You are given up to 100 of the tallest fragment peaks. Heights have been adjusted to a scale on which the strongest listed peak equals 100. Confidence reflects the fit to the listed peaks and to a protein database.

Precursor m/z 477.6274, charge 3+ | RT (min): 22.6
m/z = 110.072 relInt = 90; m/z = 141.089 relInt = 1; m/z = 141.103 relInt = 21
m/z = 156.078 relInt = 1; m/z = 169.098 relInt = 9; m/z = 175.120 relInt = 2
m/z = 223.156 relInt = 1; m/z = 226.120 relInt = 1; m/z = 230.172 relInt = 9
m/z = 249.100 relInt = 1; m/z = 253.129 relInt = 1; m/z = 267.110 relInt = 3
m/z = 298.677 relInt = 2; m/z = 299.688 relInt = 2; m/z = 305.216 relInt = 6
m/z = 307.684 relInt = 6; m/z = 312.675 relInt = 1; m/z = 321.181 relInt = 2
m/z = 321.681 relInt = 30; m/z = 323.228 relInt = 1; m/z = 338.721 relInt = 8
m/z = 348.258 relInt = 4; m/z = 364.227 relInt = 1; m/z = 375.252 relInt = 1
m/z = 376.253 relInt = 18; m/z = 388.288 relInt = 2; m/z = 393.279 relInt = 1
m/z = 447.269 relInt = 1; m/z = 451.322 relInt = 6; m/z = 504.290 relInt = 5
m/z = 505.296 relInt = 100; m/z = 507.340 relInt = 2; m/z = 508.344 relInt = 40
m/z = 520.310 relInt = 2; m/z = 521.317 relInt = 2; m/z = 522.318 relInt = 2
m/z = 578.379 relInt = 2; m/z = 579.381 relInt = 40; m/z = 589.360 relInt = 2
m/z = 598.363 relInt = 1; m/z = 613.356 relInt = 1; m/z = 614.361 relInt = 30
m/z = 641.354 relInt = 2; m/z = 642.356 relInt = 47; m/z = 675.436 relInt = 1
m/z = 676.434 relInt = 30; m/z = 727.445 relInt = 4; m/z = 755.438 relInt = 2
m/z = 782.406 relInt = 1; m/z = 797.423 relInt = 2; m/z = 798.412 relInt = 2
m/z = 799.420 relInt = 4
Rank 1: (tmtpro)-AEHIPAGK(tmtpro)
Assignment confidence: secure, 99%
Could also be: none found
Elemental formula: C52[13C]14H109N13[15N]4O17; Theoretical neutral mass: 1429.8538 Da; Mass error: +4.6 ppm; Intensity explained: 88%; Cleavages seen: 7 of 7; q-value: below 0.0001; Precursor neutral mass: 1429.860 Da; Stretches of unproven order: none
Peak annotations:
110.072 H immonium
141.103 int PA-CO
169.098 int PA
226.120 int PAG
249.100 int EH-H2O
267.110 int EH
305.216 whole tag
312.675 b3-H2O(2+)
321.681 b3(2+)
338.721 y4(2+)
348.258 a1
376.253 b1
451.322 y1
505.296 b2
508.344 y2
579.381 y3
614.361 a3
642.356 b3
676.434 y4
727.445 a4
755.438 b4

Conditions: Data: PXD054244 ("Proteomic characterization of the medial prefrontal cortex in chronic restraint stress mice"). This one is from Mus musculus. Chronic restraint stress was used to model depression in mice, and proteins of the medial prefrontal cortex were compared between stressed and control mice by TMT-labelled quantitative proteomics. Differential proteins were analysed for functional enrichment, pointing to synaptic function, autophagy and Wnt2b/beta-catenin signalling. Recorded for this sample: material: medial prefrontal cortex. The protease used was trypsin. For these measurements the instrument was Orbitrap Fusion Lumos.